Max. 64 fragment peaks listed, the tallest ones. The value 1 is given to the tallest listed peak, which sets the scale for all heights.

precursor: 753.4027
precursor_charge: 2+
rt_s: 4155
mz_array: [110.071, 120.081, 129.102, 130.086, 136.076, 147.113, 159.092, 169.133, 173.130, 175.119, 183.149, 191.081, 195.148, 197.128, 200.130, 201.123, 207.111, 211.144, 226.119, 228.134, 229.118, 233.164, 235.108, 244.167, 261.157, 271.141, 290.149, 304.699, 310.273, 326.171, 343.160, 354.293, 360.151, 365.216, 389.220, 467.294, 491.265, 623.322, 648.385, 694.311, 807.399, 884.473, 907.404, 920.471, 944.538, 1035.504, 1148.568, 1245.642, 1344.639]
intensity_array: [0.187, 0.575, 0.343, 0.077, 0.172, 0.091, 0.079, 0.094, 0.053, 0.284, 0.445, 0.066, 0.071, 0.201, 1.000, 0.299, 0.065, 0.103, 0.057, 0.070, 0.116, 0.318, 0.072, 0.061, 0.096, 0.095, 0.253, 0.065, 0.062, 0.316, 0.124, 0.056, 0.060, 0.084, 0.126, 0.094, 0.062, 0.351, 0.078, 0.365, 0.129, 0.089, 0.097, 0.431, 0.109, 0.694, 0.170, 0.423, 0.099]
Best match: FIPIDILPNEAGGK plus a sodium ion in place of a proton (+21.982 Da), site not determined
Probability: 0.90
Protein: Uncharacterized protein LOC413056 (LOC413056, A0A7M7MY60)
Protein positions: 646-659
Species: Apis mellifera
Assignments: 147.113 is y1, 694.311 is y7, 807.399 is y8, 920.471 is y9, 1035.504 is y10, 623.322 is y12²⁺, 261.157 is b2, 1245.642 is b11, 129.102 is y1-H2O, 130.086 is y1-NH3, 233.164 is a2, 326.171 is int PID, 120.081 is immonium F

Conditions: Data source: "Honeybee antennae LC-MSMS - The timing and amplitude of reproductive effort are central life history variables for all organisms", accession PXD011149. The sample derives from Apis mellifera. Enzyme: trypsin. The experiment used Q Exactive as its mass spectrometer.